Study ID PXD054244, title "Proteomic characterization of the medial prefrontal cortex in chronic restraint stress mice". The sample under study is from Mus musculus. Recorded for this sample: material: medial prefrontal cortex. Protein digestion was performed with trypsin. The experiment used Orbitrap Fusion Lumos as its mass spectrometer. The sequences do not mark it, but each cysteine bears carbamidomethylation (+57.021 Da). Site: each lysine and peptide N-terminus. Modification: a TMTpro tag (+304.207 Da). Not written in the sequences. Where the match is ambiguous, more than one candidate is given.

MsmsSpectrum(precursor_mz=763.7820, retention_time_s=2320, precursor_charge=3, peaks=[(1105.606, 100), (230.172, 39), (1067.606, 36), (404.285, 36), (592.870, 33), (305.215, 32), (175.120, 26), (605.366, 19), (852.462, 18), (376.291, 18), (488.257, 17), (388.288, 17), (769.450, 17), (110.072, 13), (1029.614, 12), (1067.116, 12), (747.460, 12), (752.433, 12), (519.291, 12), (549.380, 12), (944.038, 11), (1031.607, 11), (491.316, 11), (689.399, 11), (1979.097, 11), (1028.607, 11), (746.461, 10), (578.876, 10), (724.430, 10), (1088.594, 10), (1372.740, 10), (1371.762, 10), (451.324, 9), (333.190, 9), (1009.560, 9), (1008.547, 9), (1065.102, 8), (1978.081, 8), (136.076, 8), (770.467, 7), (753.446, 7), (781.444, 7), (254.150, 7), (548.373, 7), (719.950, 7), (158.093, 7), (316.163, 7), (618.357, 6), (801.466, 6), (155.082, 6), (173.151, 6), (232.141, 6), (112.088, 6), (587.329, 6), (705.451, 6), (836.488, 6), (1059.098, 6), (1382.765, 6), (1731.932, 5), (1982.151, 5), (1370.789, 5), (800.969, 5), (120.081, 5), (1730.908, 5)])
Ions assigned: 175.120 [y1 +R]; 232.141 [y2 +G]; 333.190 [y3 +T]; 519.291 [y5 +SV]; 618.357 [y6 +V]; 689.399 [y7 +A]; 852.462 [y8 +Y]; 1008.547 [y10 +GV]; 1105.606 [y11 +P]; 769.450 [y12^2 +K]; 404.285 [b1 +V]; 491.316 [b2 +S]; 605.366 [b3 +N]; 752.433 [b4 +F]; 592.870 [b5^2 +K]; 800.969 [b9^2]; 836.488 [b10^2 +A]; 1029.614 [b14^2]; 158.093 [y1-17]; 316.163 [y3-17]; 1088.594 [y11-17]; 376.291 [a1]; 724.430 [a4]; 155.082 [internal PG]; 254.150 [internal PGV]; 112.088 [immonium R-17]; 120.081 [immonium F]; 136.076 [immonium Y]; 305.215 [tag ion]; 801.466 [b9^2+i]
Leading candidate: VSNFKPGVYAVSVTGR (confidence 99%)
Elemental formula: C92[13C]14H171N23[15N]4O28 | Cleavages seen: 13 of 15 | Residues the ladder does not order: G7-V8, S12-V13